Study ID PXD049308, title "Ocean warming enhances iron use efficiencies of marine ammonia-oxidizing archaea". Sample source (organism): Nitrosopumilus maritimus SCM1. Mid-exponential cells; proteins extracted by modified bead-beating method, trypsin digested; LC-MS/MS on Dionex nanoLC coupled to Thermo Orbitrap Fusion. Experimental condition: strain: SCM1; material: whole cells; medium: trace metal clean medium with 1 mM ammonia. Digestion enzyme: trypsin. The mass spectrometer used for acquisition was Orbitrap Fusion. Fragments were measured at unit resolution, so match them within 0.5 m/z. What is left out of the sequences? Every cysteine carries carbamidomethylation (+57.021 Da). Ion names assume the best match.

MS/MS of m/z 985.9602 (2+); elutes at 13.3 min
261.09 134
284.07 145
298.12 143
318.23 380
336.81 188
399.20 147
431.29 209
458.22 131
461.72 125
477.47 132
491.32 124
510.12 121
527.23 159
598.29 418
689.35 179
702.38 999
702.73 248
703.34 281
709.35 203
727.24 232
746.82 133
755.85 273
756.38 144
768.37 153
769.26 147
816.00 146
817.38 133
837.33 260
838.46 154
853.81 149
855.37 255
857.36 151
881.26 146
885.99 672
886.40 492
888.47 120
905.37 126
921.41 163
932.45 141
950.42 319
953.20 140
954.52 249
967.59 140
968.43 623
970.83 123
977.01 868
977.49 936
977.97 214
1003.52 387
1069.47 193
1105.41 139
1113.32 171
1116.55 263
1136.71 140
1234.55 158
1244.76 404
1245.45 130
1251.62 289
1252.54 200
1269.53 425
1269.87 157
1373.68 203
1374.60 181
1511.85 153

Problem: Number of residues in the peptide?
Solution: The peptide has 18 residues.

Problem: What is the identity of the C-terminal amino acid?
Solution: Lysine, i.e. K.

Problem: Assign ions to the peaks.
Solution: 261.09 [y2 +NK]; 318.23 [y3 +G]; 431.29 [y4 +L]; 702.38 [y7 +PSS]; 817.38 [y8 +D]; 932.45 [y9 +D]; 1003.52 [y10 +A]; 1116.55 [y11 +I]; 1244.76 [y12 +Q]; 1373.68 [y13 +E]; 755.85 [y14^2 +H]; 885.99 [y16^2 +PY]; 921.41 [y17^2 +A]; 298.12 [b3 +EAP]; 598.29 [b5 +YH]; 727.24 [b6 +E]; 855.37 [b7 +Q]; 968.43 [b8 +I]; 1269.53 [b11 +ADD]; 709.35 [b6-H2O]; 837.33 [b7-H2O]; 950.42 [b8-H2O]; 1251.62 [b11-H2O]; 977.01 [p-H2O^2]; 838.46 [b7-H2O 13C]; 1374.60 [y13 13C]

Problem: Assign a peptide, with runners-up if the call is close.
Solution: EAPYHEQIADDPSSLGNK
Posterior probability: 0.99

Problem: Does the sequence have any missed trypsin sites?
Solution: Missed sites: 0.

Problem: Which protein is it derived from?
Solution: Uncharacterized protein (Nmar_1158, A9A5P9), residues 278 to 295.

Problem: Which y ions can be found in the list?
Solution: y2, y3, y4, y7, y8, y9, y10, y11, y12, y13, y14, y16 and y17.

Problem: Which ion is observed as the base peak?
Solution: The ion at m/z 702.38 is y7, corresponding to the last 7 residues (PSSLGNK), charge 1+.